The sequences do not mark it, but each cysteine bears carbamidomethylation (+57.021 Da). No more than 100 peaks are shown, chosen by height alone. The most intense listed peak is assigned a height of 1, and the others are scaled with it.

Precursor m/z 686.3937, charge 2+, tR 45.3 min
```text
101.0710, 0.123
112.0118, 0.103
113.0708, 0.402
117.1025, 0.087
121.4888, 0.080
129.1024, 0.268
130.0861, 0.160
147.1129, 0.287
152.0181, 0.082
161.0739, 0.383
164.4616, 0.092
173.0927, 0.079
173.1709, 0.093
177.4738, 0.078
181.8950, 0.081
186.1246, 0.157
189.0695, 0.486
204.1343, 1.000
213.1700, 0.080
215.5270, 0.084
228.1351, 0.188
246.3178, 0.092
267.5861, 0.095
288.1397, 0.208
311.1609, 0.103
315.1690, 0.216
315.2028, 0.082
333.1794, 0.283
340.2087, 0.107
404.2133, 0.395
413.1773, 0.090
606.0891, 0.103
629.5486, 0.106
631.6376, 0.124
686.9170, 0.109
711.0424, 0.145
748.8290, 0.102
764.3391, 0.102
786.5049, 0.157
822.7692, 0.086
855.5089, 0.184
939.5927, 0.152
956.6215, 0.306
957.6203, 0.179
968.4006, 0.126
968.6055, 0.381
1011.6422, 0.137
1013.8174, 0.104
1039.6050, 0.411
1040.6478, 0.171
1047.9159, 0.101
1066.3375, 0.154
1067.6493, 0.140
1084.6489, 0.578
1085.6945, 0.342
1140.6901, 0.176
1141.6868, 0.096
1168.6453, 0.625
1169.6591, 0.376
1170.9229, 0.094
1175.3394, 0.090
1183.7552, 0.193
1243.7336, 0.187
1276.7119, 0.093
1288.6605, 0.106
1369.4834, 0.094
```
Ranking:
1. GMVQAVRLIAEGK (0.99)
PTMs: none
Calculated monoisotopic mass: 1370.7704 Da
Mass error: +1.8 ppm
Intensity explained: 45%
Source protein: Cytosolic 10-formyltetrahydrofolate dehydrogenase (ALDH1L1, O75891)
Position in protein: 175-187
Protein's organism: Homo sapiens
Observed mass: 1370.773 Da
Peak labels: 204.1343 [y2], 1168.6453 [b11], 1084.6489 [y10], 189.0695 [b2], 1039.6050 [b10], 404.2133 [y4], 161.0739 [a2], 147.1129 [y1], 333.1794 [y3], 129.1024 [y1-H2O], 315.1690 [y3-H2O], 288.1397 [b3], 228.1351 [internal-VQ], 130.0861 [y1-NH3], 186.1246 [y2-H2O], 101.0710 [immonium Q]

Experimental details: Sample source (organism): Homo sapiens. Protease used: trypsin. Fragmentation mode: HCD.